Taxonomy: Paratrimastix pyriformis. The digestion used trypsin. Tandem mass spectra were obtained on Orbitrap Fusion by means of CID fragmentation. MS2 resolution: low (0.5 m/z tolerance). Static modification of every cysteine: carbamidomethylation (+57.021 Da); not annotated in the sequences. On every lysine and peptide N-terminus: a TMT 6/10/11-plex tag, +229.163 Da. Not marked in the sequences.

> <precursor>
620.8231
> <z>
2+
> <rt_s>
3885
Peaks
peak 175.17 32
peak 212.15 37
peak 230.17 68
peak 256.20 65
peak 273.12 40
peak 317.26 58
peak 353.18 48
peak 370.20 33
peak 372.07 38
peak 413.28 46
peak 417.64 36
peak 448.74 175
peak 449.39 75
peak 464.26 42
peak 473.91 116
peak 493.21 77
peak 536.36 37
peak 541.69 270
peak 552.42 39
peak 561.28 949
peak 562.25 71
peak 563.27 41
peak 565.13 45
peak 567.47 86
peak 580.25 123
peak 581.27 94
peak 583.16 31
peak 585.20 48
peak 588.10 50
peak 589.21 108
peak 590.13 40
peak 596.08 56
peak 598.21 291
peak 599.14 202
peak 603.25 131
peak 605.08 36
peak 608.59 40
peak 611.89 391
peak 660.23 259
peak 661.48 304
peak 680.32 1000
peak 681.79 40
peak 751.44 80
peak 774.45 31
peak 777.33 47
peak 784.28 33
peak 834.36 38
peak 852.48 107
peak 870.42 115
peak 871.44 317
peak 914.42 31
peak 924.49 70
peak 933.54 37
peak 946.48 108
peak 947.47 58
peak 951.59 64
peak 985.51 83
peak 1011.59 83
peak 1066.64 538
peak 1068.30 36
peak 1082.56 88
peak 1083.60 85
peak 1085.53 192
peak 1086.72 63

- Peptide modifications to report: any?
  No, there is none to report.

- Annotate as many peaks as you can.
  y1 +R = 175.17, y5 = 561.28, y7 +TD = 777.33, y8 +F = 924.49, b1 +S = 317.26, b2 +F = 464.26, b4 +TD = 680.32, b5 +A = 751.44, b6 +T = 852.48, b7 +V = 951.59, b8 +D = 1066.64, y2-NH3 = 273.12, b6-H2O = 834.36, b7-H2O = 933.54, prec-H2O++ = 611.89, y5 isotope = 562.25

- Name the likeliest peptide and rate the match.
  SFTDATVDR
ID confidence: very high, 99%

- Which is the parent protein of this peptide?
  Delta-1-pyrroline-5-carboxylate dehydrogenase 12A1 (PAPYR_7217, A0ABQ8UDH5), residues 442 to 450.